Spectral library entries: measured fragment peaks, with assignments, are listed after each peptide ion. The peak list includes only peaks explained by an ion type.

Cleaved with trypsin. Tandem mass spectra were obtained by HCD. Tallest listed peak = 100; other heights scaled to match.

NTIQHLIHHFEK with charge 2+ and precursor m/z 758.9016
```text
    m/z 110.0718 intensiteit 100 <immonium H>
    m/z 120.0812 intensiteit 31 <immonium F>
    m/z 129.1025 intensiteit 22 <y1-H2O>
    m/z 130.0868 intensiteit 11 <y1-NH3>
    m/z 147.1131 intensiteit 21 <y1>
    m/z 188.1032 intensiteit 28 <a2>
    m/z 198.0876 intensiteit 27 <b2-H2O>
    m/z 216.0983 intensiteit 56 <b2>
    m/z 251.1507 intensiteit 8 <internal HL>
    m/z 257.1394 intensiteit 8 <internal HF-CO>
    m/z 258.1454 intensiteit 14 <y2-H2O>
    m/z 275.1255 intensiteit 12 <internal HH>
    m/z 276.1565 intensiteit 12 <y2>
    m/z 285.1343 intensiteit 14 <internal HF>
    m/z 311.1714 intensiteit 22 <b3-H2O>
    m/z 329.1817 intensiteit 15 <b3>
    m/z 364.2357 intensiteit 8 <internal HLI>
    m/z 379.2109 intensiteit 8 <internal IQH>
    m/z 423.2234 intensiteit 28 <y3>
    m/z 457.2392 intensiteit 8 <b4>
    m/z 501.2933 intensiteit 7 <internal HLIH>
    m/z 547.7969 intensiteit 11 <b9 2+>
    m/z 560.2850 intensiteit 41 <y4>
    m/z 566.3040 intensiteit 7 <a5>
    m/z 585.8085 intensiteit 11 <y9-H2O 2+>
    m/z 594.2990 intensiteit 12 <b5>
    m/z 651.3572 intensiteit 8 <y10 2+>
    m/z 679.3881 intensiteit 8 <a6>
    m/z 685.8446 intensiteit 9 <b11 2+>
    m/z 686.3525 intensiteit 11 <b11 2+ iso1>
    m/z 697.3406 intensiteit 28 <y5>
    m/z 707.3854 intensiteit 25 <b6>
    m/z 749.9001 intensiteit 9 <precursor-H2O 2+>
    m/z 750.3961 intensiteit 23 <precursor-NH3 2+>
    m/z 810.4240 intensiteit 15 <y6>
    m/z 820.4584 intensiteit 15 <b7>
    m/z 923.5142 intensiteit 16 <y7>
    m/z 957.5308 intensiteit 17 <b8>
    m/z 1060.5615 intensiteit 30 <y8>
    m/z 1171.6000 intensiteit 14 <y9-NH3>
    m/z 1188.6071 intensiteit 11 <y9>
    m/z 1301.7328 intensiteit 7 <y10>
```
Confidence: fairly high, 90%